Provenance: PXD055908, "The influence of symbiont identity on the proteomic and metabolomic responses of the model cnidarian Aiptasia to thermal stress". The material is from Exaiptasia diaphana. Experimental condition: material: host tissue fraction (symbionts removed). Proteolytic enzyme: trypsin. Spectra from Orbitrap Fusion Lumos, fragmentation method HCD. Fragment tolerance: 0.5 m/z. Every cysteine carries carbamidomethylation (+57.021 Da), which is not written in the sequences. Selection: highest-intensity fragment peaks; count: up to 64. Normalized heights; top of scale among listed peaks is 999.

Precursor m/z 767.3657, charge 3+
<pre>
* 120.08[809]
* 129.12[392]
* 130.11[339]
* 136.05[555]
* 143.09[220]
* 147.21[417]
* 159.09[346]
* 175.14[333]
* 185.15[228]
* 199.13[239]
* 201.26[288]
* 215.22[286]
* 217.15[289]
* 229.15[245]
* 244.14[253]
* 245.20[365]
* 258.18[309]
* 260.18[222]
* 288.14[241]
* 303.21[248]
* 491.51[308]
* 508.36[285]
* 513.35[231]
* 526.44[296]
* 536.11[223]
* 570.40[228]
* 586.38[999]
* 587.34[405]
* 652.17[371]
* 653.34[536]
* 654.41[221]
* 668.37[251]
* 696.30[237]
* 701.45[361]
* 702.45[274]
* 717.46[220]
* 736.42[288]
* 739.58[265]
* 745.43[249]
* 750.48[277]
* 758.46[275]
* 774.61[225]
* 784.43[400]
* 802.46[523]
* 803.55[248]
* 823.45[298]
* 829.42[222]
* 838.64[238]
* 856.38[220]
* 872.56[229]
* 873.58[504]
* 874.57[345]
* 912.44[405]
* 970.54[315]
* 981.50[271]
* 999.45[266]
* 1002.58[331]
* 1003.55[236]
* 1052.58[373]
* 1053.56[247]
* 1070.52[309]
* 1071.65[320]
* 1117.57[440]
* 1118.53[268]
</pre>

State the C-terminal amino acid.
Lysine, K.

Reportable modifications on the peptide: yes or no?
No, there is none to report.

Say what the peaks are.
{"129.12": "y1-H2O", "147.21": "y1", "159.09": "imm(W)", "199.13": "b2-H2O", "217.15": "b2", "229.15": "y2-NH3", "245.20": "y4++", "303.21": "y3", "536.11": "b10++", "586.38": "y5", "587.34": "y5 iso1", "653.34": "b6", "654.41": "b6 iso1", "701.45": "y6", "784.43": "b7", "802.46": "y7", "803.55": "y7 iso1", "873.58": "y8", "874.57": "y8 iso1", "912.44": "b8", "981.50": "b9-H2O", "999.45": "b9 or b18++", "1002.58": "y9", "1003.55": "y9 iso1", "1070.52": "b10", "1117.57": "y10", "1118.53": "y10 iso1"}

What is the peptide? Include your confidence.
1) DTISHVMQSALDEATDPWGVK [99%]